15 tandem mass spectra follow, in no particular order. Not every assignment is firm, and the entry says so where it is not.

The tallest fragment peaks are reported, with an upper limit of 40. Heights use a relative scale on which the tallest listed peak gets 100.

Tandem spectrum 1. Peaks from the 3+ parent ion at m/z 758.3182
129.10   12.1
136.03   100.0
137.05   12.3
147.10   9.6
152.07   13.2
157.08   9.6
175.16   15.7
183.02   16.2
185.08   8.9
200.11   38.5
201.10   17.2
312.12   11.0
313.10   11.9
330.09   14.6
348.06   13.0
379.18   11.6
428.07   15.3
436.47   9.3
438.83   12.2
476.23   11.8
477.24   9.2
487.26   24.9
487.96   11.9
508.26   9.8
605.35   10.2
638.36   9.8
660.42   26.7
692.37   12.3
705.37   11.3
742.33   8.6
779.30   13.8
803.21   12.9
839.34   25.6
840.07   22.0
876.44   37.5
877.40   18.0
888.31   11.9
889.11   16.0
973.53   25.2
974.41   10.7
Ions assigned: 157.08 y1-H2O or b3^2 | 175.16 y1 | 200.11 b2 | 313.10 b3 | 438.83 y8^2 or b8^2 | 476.23 y4 | 487.26 y9^2 | 605.35 y5 | 692.37 y6 | 742.33 b14-H3PO4^2 | 779.30 y7 | 876.44 y8 | 877.40 y8 iso1 | 973.53 y9 | 974.41 y9 iso1
Candidate sequences:
  AQLS(ph)PPSDQES(ph)PPSSETSIR (toss-up)
  AQLSPPS(ph)DQES(ph)PPSSETSIR (toss-up)
  AQLS(ph)PPS(ph)DQESPPSSETSIR (long shot)

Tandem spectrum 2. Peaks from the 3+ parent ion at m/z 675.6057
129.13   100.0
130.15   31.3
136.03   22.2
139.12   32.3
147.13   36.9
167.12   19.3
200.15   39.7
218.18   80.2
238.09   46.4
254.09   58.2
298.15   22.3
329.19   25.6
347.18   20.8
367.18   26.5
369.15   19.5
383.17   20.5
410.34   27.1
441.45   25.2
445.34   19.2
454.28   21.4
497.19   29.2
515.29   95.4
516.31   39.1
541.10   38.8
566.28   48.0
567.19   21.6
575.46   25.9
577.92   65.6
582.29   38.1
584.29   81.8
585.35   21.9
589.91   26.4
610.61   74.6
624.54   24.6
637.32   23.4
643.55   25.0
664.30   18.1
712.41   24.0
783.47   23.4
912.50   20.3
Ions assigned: 129.13 y1-H2O | 147.13 y1 | 167.12 b2-H3PO4 | 200.15 y2-H2O | 218.18 y2 | 254.09 b3-H3PO4 | 329.19 y3-H2O | 347.18 y3 | 383.17 b4-H3PO4 | 441.45 y8^2 | 454.28 b5-H3PO4 | 515.29 y5 | 516.31 y5 iso1 | 541.10 y10^2 or y11-H3PO4^2 | 582.29 b6-H3PO4 | 584.29 y6-H3PO4 | 585.35 y6-H3PO4 iso1 | 589.91 y11^2 | 624.54 y12-H3PO4^2 | 664.30 y6-H2O or y12-H2O^2 | 712.41 y7-H3PO4 | 783.47 y8-H3PO4 | 912.50 y9-H3PO4
Candidate sequences:
  S(ph)PSEAKS(ph)PAEAKS(ph)PAEAK (very likely)

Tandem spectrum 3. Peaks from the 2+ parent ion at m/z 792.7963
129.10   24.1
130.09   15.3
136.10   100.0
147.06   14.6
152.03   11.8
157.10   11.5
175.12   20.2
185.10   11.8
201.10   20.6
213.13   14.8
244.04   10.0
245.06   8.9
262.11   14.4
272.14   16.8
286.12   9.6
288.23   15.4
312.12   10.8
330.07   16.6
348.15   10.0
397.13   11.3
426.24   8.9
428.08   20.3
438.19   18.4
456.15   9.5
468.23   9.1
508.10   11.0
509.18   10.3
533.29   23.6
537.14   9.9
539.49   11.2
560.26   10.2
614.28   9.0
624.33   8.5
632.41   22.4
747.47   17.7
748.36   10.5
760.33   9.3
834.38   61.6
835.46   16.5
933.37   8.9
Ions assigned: 157.10 b2-H3PO4 or y1-H2O | 175.12 y1 | 262.11 y2 | 272.14 b3-H3PO4 | 533.29 y5 | 537.14 b4 | 632.41 y6 | 747.47 y7 | 748.36 y7 iso1 | 834.38 y8 | 835.46 y8 iso1 | 933.37 y9
Candidate sequences:
  SS(ph)DS(ph)DVSDVSAISR (toss-up)
  S(ph)SDS(ph)DVSDVSAISR (long shot)

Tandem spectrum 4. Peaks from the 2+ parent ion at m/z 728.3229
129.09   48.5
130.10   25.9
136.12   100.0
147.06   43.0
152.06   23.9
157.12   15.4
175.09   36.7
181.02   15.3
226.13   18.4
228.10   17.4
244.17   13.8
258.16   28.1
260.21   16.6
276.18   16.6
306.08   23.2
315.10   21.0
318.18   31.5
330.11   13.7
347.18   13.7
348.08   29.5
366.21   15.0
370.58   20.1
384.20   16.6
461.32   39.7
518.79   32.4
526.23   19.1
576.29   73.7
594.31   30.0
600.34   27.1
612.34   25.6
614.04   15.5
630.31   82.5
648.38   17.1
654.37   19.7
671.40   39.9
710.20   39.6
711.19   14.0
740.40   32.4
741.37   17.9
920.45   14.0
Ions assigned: 129.09 y1-H2O | 147.06 y1 or a2 | 157.12 b2-H2O | 175.09 b2 | 258.16 b3-H2O or y2-H2O | 276.18 y2 or b3 | 315.10 b4-H2O | 330.11 y3-NH3 | 347.18 y3 | 461.32 y4 | 518.79 y9^2 | 600.34 b7-H2O | 654.37 y6-NH3 | 671.40 y6 | 740.40 y7-H3PO4 | 741.37 y7-H3PO4 iso1
Candidate sequences:
  SSTGSPTS(ph)PINAEK (very likely)
  SSTGS(ph)PTSPINAEK (long shot)

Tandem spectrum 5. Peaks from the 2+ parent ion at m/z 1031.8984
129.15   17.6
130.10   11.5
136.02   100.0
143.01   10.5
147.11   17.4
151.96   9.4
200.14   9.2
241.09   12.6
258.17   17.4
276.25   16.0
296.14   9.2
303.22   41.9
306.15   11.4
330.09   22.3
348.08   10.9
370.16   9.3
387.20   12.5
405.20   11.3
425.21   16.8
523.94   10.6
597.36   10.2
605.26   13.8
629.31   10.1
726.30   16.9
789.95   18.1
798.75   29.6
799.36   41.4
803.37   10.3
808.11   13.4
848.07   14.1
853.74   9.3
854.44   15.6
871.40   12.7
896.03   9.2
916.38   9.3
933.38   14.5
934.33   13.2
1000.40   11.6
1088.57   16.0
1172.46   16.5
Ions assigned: nothing assigned
Candidate sequences: not identified

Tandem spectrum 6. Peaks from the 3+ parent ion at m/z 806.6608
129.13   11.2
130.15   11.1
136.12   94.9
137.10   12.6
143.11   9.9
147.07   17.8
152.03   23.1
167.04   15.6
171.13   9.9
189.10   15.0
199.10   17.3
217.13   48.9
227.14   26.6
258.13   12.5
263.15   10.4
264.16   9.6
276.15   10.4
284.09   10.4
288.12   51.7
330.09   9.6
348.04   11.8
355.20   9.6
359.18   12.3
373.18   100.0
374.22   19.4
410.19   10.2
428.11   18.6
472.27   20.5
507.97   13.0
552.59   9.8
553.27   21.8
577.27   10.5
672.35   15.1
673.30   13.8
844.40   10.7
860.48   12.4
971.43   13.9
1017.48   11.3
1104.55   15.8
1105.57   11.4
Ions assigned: nothing assigned
Candidate sequences: unknown

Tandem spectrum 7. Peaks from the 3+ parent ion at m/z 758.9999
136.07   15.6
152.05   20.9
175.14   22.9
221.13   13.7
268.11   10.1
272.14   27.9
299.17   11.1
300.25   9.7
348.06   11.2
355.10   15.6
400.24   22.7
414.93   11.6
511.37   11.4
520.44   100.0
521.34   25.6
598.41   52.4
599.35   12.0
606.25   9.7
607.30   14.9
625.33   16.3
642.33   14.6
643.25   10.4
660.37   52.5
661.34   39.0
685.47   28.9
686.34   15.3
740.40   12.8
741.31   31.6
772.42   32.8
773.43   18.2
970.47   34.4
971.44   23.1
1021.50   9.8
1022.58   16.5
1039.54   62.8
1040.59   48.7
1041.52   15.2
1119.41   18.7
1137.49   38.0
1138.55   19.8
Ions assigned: nothing assigned
Candidate sequences: unidentified

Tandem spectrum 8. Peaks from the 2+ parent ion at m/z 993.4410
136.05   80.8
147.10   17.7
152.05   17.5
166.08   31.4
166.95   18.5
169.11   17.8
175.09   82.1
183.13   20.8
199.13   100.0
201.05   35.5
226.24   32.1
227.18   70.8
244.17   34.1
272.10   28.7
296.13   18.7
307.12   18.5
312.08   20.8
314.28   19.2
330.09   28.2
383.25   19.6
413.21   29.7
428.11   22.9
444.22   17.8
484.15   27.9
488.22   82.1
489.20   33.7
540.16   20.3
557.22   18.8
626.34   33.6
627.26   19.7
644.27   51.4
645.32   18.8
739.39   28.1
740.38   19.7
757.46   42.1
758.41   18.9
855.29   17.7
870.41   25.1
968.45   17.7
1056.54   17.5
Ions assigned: nothing assigned
Candidate sequences: not identified

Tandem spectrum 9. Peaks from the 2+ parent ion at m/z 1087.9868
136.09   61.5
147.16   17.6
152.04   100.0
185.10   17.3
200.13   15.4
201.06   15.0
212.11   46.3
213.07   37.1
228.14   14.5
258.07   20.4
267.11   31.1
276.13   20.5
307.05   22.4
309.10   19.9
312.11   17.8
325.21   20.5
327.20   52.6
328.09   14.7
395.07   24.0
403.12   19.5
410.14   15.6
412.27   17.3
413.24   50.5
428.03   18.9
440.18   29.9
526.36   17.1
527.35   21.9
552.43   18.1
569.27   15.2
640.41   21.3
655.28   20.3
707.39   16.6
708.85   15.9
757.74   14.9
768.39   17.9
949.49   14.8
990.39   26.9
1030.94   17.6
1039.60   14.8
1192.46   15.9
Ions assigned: 147.16 y1 | 185.10 a2 | 258.07 y2-H2O | 276.13 y2 | 309.10 b3-H2O | 327.20 b3 | 412.27 a4 | 413.24 y3 | 440.18 b4 | 526.36 y4 | 569.27 b5 | 640.41 b6 | 655.28 y5 | 768.39 y6 | 1030.94 y18^2
Candidate sequences:
  DPNIEALNGNSS(ph)DIEIHEK (toss-up)
  DPNIEALNGNS(ph)SDIEIHEK (long shot)

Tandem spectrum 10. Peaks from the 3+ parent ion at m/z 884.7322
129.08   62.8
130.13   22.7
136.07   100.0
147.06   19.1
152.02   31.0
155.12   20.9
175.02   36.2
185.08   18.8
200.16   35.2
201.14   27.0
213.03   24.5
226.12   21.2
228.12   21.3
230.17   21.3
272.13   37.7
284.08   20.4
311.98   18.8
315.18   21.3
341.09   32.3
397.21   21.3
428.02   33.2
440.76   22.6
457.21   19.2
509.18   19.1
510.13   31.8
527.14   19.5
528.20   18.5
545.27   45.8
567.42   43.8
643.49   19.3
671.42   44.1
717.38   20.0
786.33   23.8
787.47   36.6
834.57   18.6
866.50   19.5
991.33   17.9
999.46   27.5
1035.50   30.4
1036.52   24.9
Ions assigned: nothing assigned
Candidate sequences: no peptide assigned

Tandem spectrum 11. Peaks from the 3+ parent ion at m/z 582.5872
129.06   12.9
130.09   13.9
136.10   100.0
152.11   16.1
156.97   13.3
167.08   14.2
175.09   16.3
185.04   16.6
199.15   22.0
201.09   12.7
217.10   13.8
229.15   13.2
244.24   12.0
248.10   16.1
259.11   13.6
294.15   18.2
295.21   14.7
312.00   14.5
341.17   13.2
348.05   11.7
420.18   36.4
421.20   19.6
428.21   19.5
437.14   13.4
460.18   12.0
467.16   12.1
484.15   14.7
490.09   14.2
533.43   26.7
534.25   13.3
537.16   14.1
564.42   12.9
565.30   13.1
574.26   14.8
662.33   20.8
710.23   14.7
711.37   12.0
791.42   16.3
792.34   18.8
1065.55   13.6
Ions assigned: 175.09 y1 | 199.15 b2 | 294.15 b3-H2O | 420.18 y3 | 533.43 y4 | 662.33 y5 | 791.42 y6
Candidate sequences:
  TPLS(ph)EAEFEEIMNR (likely)
  T(ph)PLSEAEFEEIMNR (long shot)

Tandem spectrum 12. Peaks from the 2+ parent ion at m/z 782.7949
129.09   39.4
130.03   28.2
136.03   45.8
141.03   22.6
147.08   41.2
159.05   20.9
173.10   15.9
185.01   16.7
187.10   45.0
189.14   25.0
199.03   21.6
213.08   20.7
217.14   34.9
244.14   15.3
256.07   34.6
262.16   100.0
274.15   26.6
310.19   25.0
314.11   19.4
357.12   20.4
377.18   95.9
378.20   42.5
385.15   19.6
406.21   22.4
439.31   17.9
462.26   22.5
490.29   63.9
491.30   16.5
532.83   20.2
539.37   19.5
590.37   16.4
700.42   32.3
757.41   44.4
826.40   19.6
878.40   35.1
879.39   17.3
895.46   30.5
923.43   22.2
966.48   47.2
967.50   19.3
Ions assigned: 129.09 y1-H2O | 147.08 y1 | 159.05 a2 | 187.10 b2 | 244.14 y2-H2O | 256.07 b3-H2O | 262.16 y2 | 274.15 b3 | 377.18 y3 | 385.15 b4-H2O | 490.29 y4 | 491.30 y4 iso1 | 532.83 y10-H3PO4^2 | 700.42 y6 | 757.41 y7 | 826.40 y8-H3PO4
Candidate sequences:
  ADSEAS(ph)S(ph)GPLLDDK (very likely)
  ADS(ph)EASS(ph)GPLLDDK (long shot)
  ADS(ph)EAS(ph)SGPLLDDK (long shot)

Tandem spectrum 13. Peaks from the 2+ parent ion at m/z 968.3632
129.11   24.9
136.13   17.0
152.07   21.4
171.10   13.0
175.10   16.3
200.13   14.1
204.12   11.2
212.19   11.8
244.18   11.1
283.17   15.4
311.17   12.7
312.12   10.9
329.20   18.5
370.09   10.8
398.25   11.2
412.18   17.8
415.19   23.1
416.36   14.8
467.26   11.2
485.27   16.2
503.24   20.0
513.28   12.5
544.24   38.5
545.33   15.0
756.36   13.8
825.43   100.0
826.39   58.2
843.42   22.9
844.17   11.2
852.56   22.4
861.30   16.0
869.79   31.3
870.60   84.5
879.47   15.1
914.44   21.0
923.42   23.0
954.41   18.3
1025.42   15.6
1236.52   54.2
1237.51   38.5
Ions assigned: 175.10 y1 | 200.13 b2 | 244.18 y2-H3PO4 | 311.17 b3-H2O | 329.20 b3 | 398.25 b4-H2O | 415.19 y4-H3PO4 | 485.27 b5-H2O | 503.24 b5 | 513.28 y4 | 544.24 y5-H3PO4 | 545.33 y5-H3PO4 iso1 | 914.44 b9 | 923.42 y8-H3PO4
Candidate sequences:
  KAESSPNAEPS(ph)DEGNS(ph)R picked at isotope +1 (very likely)
  KAESS(ph)PNAEPSDEGNS(ph)R picked at isotope +1 (long shot)

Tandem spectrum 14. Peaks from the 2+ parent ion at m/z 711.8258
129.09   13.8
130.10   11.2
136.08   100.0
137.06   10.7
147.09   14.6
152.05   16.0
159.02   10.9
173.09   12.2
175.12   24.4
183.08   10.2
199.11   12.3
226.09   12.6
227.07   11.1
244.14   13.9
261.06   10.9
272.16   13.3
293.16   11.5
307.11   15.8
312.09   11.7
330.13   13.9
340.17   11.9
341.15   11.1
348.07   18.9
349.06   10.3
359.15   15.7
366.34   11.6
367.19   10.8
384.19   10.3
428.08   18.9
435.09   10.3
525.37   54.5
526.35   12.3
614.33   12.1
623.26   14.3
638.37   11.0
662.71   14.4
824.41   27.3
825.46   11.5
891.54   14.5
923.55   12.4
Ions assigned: 159.02 immonium W | 175.12 y1 | 226.09 b2-H2O | 244.14 b2 | 359.15 y3 | 384.19 b4-H2O | 525.37 y5-H3PO4 | 623.26 y5 | 638.37 y6-H3PO4 | 824.41 y7-H3PO4 | 825.46 y7-H3PO4 iso1 | 923.55 y8-H3PO4
Candidate sequences:
  QDGTVWIPS(ph)PSR (very likely)
  QDGTVWIPSPS(ph)R (long shot)

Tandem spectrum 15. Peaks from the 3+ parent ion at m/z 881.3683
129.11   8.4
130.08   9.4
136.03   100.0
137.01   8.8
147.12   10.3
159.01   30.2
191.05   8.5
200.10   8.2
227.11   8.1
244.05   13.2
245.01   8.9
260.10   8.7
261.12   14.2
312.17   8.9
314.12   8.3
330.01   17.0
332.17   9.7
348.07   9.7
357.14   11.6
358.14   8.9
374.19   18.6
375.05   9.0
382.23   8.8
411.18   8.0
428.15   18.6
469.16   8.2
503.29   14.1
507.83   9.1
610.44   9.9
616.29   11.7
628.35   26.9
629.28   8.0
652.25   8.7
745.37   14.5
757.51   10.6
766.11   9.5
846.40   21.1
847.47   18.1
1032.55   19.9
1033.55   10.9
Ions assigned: nothing assigned
Candidate sequences: no reliable match

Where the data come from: Taxon: Mus musculus. Acquired on Orbitrap Fusion Lumos. Fragment tolerance: 0.5 m/z.